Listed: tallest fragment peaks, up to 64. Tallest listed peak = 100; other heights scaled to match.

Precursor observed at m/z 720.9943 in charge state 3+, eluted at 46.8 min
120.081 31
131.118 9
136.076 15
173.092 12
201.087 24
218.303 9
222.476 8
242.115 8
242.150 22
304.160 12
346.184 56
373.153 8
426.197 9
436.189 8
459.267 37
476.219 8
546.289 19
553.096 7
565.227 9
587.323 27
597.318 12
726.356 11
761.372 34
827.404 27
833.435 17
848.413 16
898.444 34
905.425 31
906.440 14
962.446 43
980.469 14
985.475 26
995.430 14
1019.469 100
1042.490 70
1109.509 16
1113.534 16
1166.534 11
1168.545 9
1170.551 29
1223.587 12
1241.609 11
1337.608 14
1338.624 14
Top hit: LQSSSASYGGGFGGGSC[Propionamide]QLGGGR
How sure: 90%
Could also be: none in contention
Mods: propionamide on C17 | Elemental formula: C88H137N29O33S | Mass error: -2.0 ppm | Backbone bonds with an ion: 10 of 22 | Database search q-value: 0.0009
Ions assigned:
  120.081 imm. F
  136.076 imm. Y
  242.150 b2
  346.184 y4
  459.267 y5
  587.323 y6
  761.372 y7
  905.425 y9
  962.446 y10
  1019.469 y11
  1166.534 y12
  1337.608 y15

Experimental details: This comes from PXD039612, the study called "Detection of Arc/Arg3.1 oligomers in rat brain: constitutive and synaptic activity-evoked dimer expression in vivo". The sample material stems from Rattus norvegicus. Proteins were proteolysed with trypsin. Instrument and fragmentation method: Orbitrap Exploris 480, HCD.